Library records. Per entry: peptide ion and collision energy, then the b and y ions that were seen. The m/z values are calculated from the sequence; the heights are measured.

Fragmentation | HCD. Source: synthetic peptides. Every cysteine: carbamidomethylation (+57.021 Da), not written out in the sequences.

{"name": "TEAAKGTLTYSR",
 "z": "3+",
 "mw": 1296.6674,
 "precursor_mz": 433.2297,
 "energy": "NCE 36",
 "mz": [175.119,231.098,262.151,302.135,373.172,425.214,463.259,498.777,526.262,534.296,558.288,639.346,659.336,740.394,797.415,925.510,996.547],
 "int": [0.21,0.23,0.16,0.06,0.01,0.30,0.15,0.03,0.50,0.03,0.01,0.22,0.02,0.19,1.00,0.14,0.04],
 "label": ["y1","b2","y2","b3","b4","y3","y8 2+","y9 2+","y4","y10 2+","b6","y5","b7","y6","y7","y8","y9"]}

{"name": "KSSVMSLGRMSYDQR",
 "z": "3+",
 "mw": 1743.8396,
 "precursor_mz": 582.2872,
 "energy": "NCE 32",
 "mz": [175.119,216.134,303.178,367.199,402.235,418.204,473.761,506.735,533.275,539.281,563.277,581.268,606.793,620.307,664.328,668.300,672.313,721.842,721.848,733.391,765.364,790.413,799.340,808.880],
 "int": [0.04,0.04,0.83,0.01,0.01,0.01,0.01,0.01,0.01,0.01,0.02,0.01,0.09,0.01,0.01,0.02,0.21,0.32,0.32,0.01,0.46,0.01,0.03,1.00],
 "label": ["y1","b2","y2","b7 2+","b4","y3","b9 2+","y8 2+","b5","b10 2+","y9 2+","y4","y10 2+","b6","b12 2+","y5","y11 2+","b13 2+","y12 2+","b7","y13 2+","b8","y6","y14 2+"]}

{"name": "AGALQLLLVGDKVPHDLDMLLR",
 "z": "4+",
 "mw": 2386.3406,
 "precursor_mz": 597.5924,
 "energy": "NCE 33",
 "mz": [129.066,175.119,200.103,313.187,506.766,532.328,536.624,555.292,604.826,612.013,649.708,668.874,692.394,730.089,754.898,760.439,804.432,860.974,875.466,917.516,974.058,1109.577,1208.646],
 "int": [0.34,0.16,0.40,0.26,0.09,0.14,0.18,0.40,0.09,0.14,0.21,0.10,0.13,0.11,0.61,0.16,0.72,0.68,0.19,0.40,0.37,1.00,0.10],
 "label": ["b2","y1","b3","b4","y8 2+","y4","y14 3+","y9 2+","y10 2+","y16 3+","y17 3+","y11 2+","y18 3+","y19 3+","y13 2+","y6","y14 2+","y15 2+","y7","y16 2+","y17 2+","y9","y10"]}

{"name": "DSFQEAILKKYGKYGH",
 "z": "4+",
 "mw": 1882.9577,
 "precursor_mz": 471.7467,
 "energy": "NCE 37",
 "mz": [156.077,203.066,213.098,281.143,362.674,365.210,376.162,402.905,426.584,426.722,490.769,504.257,547.311,561.278,603.853,639.372,703.893,724.341,767.922,852.436,980.531,1093.615],
 "int": [1.00,0.18,0.19,0.02,0.05,0.03,0.17,0.03,0.06,0.09,0.19,0.06,0.29,0.22,0.09,0.15,0.17,0.36,0.04,0.30,0.10,0.04],
 "label": ["y1","b2","y2","y5 2+","y6 2+","y9 3+","y3","y10 3+","y11 3+","y7 2+","y8 2+","y4","y9 2+","y5","y10 2+","y11 2+","y12 2+","y6","y13 2+","y7","y8","y9"]}

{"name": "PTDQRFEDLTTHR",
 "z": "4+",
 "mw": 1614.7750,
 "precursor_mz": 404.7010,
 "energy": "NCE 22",
 "mz": [156.593,175.119,199.108,207.116,257.640,299.651,312.178,314.135,314.182,371.696,373.185,392.204,413.226,434.890,436.217,437.706,473.232,481.228,495.220,506.915,509.751,514.273,551.762,587.802,598.294,602.286,627.357,651.831,709.345,742.384,989.432,1102.516],
 "int": [0.07,0.08,0.05,0.10,0.13,0.01,0.26,0.49,0.20,0.03,0.01,0.01,0.67,0.94,0.01,0.06,0.15,0.01,1.00,0.45,0.01,0.36,0.20,0.01,0.01,0.04,0.03,0.07,0.03,0.03,0.04,0.01],
 "label": ["y2 2+","y1","b2","y3 2+","y4 2+","b5 2+","y2","b3","y5 2+","y6 2+","b6 2+","y9 3+","y3","y10 3+","y7 2+","b7 2+","y11 3+","b12 3+","b8 2+","y12 3+","y8 2+","y4","b9 2+","y9 2+","b5","b10 2+","y5","y10 2+","y11 2+","y6","b8","b9"]}

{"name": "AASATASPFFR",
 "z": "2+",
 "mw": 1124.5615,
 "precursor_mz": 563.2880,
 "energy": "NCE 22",
 "mz": [143.081,175.119,230.114,301.151,322.187,327.174,362.692,402.198,413.216,448.735,469.256,473.235,492.251,527.769,560.267,566.309,653.341,724.378,804.389,825.425,896.462,951.457,983.495,1054.532],
 "int": [0.42,0.07,0.38,0.27,0.04,0.02,0.01,0.36,0.18,0.06,0.02,0.24,0.34,0.06,0.11,0.74,1.00,0.87,0.01,0.91,0.22,0.01,0.28,0.01],
 "label": ["b2","y1","b3","b4","y2","y5 2+","y6 2+","b5","y7 2+","y8 2+","y3","b6","y9 2+","y10 2+","b7","y4","y5","y6","b9","y7","y8","b10","y9","y10"]}

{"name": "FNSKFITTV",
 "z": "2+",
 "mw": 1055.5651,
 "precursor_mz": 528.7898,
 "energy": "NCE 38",
 "mz": [118.086,219.134,262.119,349.151,477.246,624.314],
 "int": [0.57,1.00,0.39,0.19,0.23,0.34],
 "label": ["y1","y2","b2","b3","b4","b5"]}

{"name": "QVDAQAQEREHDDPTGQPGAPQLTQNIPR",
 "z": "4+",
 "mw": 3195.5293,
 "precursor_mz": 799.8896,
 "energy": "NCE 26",
 "mz": [175.119,228.134,272.172,314.182,343.161,364.706,385.256,414.198,421.248,485.277,499.299,533.804,542.257,569.322,593.263,613.294,627.357,635.949,646.359,668.300,687.307,704.316,710.986,728.405,743.337,761.829,786.023,810.356,823.718,841.489,857.400,860.880,889.390,938.101,953.420,969.548,975.796,1001.946,1030.457,1065.975,1066.600,1137.637,1155.539,1178.531,1194.659,1235.073,1291.712,1407.625,1522.652],
 "int": [0.01,0.02,0.21,0.01,0.01,0.01,0.03,0.01,0.01,0.01,0.06,1.00,0.01,0.04,0.02,0.01,0.06,0.05,0.18,0.01,0.06,0.01,0.03,0.20,0.01,0.03,0.01,0.01,0.01,0.15,0.01,0.02,0.05,0.01,0.38,0.05,0.01,0.01,0.09,0.38,0.22,0.01,0.01,0.02,0.01,0.01,0.03,0.01,0.01],
 "label": ["y1","b2","y2","y5 2+","b3","y6 2+","y3","b4","y7 2+","y8 2+","y4","y9 2+","b5","y10 2+","b16 3+","b6","y5","b17 3+","y12 2+","b18 3+","b19 3+","b12 2+","b20 3+","y6","b21 3+","b13 2+","b22 3+","b14 2+","b23 3+","y7","b24 3+","b15 2+","b16 2+","b26 3+","b17 2+","y8","b27 3+","b18 2+","b19 2+","b20 2+","y9","y10","b10","b22 2+","y11","b23 2+","y12","b12","b13"]}

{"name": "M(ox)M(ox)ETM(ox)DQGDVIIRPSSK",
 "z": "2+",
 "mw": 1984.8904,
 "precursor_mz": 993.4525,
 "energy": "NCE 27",
 "mz": [295.078,418.230,424.121,525.168,574.331,672.204,687.415,731.372,781.896,787.231,800.499,846.417,899.567,915.289,919.935,1014.594,1071.616,1087.338,1186.406,1199.674,1299.490,1314.701,1412.574,1461.737,1562.784,1568.675,1691.827],
 "int": [0.44,0.73,0.30,0.17,1.00,0.04,0.52,0.06,0.17,0.35,0.67,0.20,0.61,0.06,0.10,0.16,0.63,0.19,0.13,0.88,0.07,0.40,0.12,0.23,0.23,0.14,0.13],
 "label": ["b2","y4","b3","b4","y5","b5","y6","y13 2+","y14 2+","b6","y7","y15 2+","y8","b7","y16 2+","y9","y10","b9","b10","y11","b11","y12","b12","y13","y14","b13","y15"]}

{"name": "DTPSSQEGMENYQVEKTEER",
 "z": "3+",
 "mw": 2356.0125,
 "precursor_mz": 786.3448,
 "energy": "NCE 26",
 "mz": [175.119,217.082,304.162,401.167,534.252,591.293,616.257,648.315,662.347,712.836,745.300,778.357,791.389,806.867,871.388,890.458,935.418,978.934,1022.450,1027.436,1070.976],
 "int": [0.02,0.25,0.11,0.02,0.05,0.02,0.01,0.06,0.05,0.09,0.05,0.08,0.07,0.61,0.48,0.06,0.28,0.55,0.43,0.07,1.00],
 "label": ["y1","b2","y2","b4","y4","y9 2+","b6","y10 2+","y5","y11 2+","b7","y12 2+","y6","y13 2+","y14 2+","y7","y15 2+","y16 2+","y17 2+","b18 2+","y18 2+"]}

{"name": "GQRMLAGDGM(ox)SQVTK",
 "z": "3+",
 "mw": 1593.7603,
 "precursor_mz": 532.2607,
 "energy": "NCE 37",
 "mz": [147.113,171.598,186.087,248.160,293.660,342.188,347.229,473.229,475.287,562.320,586.313,627.297,657.350,709.355,714.372,766.376,829.398,881.403,886.420,938.425,1009.462,1033.455],
 "int": [0.54,0.15,0.13,0.91,0.03,0.72,0.41,0.58,0.15,1.00,0.85,0.03,0.65,0.17,0.35,0.37,0.45,0.13,0.37,0.27,0.06,0.04],
 "label": ["y1","b3 2+","b2","y2","b5 2+","b3","y3","b4","y4","y5","b5","y12 2+","b6","y6","b7","y7","b8","y8","b9","y9","y10","b10"]}

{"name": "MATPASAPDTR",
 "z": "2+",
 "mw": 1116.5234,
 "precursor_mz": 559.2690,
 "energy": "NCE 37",
 "mz": [175.119,203.085,276.167,304.133,391.194,407.706,458.230,472.222,488.246,559.283,646.315,717.353,727.344,814.405,915.453,986.490],
 "int": [0.07,0.32,1.00,0.18,0.01,0.20,0.01,0.01,0.22,0.15,0.54,0.46,0.02,0.78,0.06,0.04],
 "label": ["y1","b2","y2","b3","y3","y8 2+","y9 2+","b5","y4","y5","y6","y7","b8","y8","y9","y10"]}

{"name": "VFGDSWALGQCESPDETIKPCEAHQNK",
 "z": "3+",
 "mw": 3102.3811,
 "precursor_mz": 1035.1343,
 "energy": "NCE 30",
 "mz": [247.144,261.156,389.214,419.193,506.225,526.273,556.269,597.310,726.353,727.856,833.896,877.412,886.384,941.934,983.436,1021.949,1111.531,1114.489,1171.031,1189.525,1206.550,1224.615,1325.663,1454.706,1666.785,1753.817],
 "int": [0.17,0.10,0.16,0.05,0.07,0.20,0.08,0.15,0.04,0.05,0.10,0.12,0.05,0.04,1.00,0.12,0.25,0.35,0.18,0.05,0.09,0.07,0.09,0.07,0.12,0.04],
 "label": ["b2","y2","y3","b4","b5","y4","y9 2+","y5","y6","y12 2+","y14 2+","y15 2+","y7","y16 2+","y8","y17 2+","y9","y19 2+","y20 2+","b21 2+","y21 2+","y10","y11","y12","y14","y15"]}